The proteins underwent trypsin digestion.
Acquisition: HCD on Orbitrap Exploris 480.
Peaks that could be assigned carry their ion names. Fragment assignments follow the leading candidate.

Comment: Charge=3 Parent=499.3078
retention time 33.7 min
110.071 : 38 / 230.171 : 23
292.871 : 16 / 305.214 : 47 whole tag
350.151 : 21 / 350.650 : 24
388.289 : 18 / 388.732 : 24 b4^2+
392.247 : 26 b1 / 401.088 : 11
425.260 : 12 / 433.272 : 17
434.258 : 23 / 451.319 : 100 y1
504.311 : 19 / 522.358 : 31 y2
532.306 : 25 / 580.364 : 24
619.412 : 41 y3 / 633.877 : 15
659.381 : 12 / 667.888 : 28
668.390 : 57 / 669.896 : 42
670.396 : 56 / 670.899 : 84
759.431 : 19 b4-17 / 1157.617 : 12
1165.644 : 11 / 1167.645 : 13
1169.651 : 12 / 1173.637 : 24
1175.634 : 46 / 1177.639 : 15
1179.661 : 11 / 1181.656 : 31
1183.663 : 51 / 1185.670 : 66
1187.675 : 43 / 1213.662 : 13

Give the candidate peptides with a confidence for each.
[TMTpro]-SIRDTPAK[TMTpro]
Confidence: 99%
Alternatives: none found

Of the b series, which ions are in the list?
b1 and b4.